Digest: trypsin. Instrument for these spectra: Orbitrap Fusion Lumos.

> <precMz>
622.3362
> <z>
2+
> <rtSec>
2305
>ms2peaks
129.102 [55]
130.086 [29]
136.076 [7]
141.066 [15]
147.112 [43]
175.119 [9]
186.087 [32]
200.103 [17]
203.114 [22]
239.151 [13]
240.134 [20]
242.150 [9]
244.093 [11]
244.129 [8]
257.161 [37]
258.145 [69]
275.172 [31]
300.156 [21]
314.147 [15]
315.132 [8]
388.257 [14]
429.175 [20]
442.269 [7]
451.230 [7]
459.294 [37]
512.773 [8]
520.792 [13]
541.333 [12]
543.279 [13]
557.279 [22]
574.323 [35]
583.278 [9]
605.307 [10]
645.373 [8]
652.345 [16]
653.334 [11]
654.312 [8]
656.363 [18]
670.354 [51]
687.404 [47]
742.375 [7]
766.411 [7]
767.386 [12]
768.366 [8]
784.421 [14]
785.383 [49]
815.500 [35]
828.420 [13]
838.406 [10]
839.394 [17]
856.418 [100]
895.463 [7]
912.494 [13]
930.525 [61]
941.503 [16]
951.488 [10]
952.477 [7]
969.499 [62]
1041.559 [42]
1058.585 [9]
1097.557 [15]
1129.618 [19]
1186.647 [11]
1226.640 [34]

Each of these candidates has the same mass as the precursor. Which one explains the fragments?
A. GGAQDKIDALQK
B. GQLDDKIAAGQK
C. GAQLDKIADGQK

Choose A, GGAQDKIDALQK.

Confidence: very high, 99%
Peak identities:
| m/z | ion |
|---|---|
| 129.102 | y1-H2O |
| 130.086 | y1-NH3 |
| 147.112 | y1 |
| 186.087 | b3 |
| 200.103 | internal AQ |
| 242.150 | internal LQ |
| 244.093 | internal QD |
| 244.129 | internal DK |
| 257.161 | y2-H2O |
| 258.145 | y2-NH3 |
| 275.172 | y2 |
| 300.156 | internal IDA |
| 314.147 | b4 |
| 315.132 | internal AQD |
| 388.257 | y3 |
| 429.175 | b5 |
| 442.269 | y4-NH3 |
| 459.294 | y4 |
| 520.792 | y9-H2O^2+ |
| 574.323 | y5 |
| 652.345 | b7-H2O |
| 653.334 | b7-NH3 |
| 670.354 | b7 |
| 687.404 | y6 |
| 785.383 | b8 |
| 815.500 | y7 |
| 828.420 | a9 |
| 838.406 | b9-H2O |
| 839.394 | b9-NH3 |
| 856.418 | b9 |
| 930.525 | y8 |
| 941.503 | a10 |
| 951.488 | b10-H2O |
| 952.477 | b10-NH3 |
| 969.499 | b10 |
| 1041.559 | y9-NH3 |
| 1058.585 | y9 |
| 1097.557 | b11 |
| 1129.618 | y10 |
| 1186.647 | y11 |